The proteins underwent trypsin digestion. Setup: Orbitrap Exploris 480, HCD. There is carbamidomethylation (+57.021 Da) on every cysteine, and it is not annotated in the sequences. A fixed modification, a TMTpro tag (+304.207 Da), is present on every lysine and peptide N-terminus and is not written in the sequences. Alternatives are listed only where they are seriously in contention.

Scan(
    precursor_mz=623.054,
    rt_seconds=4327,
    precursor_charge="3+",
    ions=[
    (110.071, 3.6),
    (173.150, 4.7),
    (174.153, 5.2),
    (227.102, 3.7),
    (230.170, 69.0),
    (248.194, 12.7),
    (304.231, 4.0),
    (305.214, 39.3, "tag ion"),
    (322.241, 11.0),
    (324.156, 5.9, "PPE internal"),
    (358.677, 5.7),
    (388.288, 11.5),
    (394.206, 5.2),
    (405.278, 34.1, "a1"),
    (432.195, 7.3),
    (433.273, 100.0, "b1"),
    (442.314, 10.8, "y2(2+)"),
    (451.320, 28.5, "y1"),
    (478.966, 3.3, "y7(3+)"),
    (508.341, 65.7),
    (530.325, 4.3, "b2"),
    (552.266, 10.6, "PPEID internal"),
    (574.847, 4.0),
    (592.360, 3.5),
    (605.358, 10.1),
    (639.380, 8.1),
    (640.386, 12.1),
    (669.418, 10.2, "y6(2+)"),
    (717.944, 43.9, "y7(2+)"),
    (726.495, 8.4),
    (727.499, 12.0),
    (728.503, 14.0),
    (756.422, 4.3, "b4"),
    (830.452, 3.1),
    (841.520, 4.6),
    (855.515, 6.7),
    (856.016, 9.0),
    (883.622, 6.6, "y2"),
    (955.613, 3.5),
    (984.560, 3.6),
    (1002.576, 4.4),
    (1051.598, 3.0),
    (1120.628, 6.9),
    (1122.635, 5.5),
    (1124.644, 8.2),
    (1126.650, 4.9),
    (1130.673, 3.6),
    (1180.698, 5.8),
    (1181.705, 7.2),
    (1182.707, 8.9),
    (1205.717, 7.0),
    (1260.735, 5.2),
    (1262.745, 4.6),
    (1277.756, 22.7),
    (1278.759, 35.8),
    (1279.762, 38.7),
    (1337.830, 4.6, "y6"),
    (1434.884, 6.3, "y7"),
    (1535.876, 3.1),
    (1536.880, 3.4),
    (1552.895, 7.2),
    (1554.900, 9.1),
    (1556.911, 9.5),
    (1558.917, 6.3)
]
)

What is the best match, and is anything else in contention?
QPPEIDKK
Confidence: 0.99